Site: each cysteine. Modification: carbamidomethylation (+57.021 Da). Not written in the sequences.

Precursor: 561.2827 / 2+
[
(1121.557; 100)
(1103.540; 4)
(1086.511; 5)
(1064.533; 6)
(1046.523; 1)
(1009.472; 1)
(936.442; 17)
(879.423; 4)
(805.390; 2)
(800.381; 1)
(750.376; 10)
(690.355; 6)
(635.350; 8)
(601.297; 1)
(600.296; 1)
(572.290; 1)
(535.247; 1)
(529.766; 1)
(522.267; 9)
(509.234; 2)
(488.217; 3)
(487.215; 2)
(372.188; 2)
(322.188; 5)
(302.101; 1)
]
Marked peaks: y2 = 322.188, b4 = 372.188, b5 = 487.215, y4 = 522.267, b6 = 600.296, y5 = 635.350, y6 = 750.376, b8 = 800.381, y7 = 879.423, y8 = 936.442, y9-H2O = 1046.523, y9 = 1064.533, prec = 1121.557
Hits:
#1 GKGEDIAEFR: 0.99
Molecular formula: C48H76N14O17
Precursor mass error: -0.4 ppm
Intensity explained: 85%
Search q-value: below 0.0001
Source protein: Uncharacterized protein (Amuc_1455, B2UL04)
Species: Akkermansia muciniphila
Stretches of unproven order: A7-E8, F9-R10

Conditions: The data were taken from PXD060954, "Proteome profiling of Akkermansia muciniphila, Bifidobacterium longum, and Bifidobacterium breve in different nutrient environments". The specimen is from Akkermansia muciniphila ATCC BAA-835. Sample details: strain: ATCC BAA-835; treatment: monoculture; medium: BHI base medium; material: cell pellet; time: 24 h. Cleaved with trypsin. The instrument was timsTOF Pro.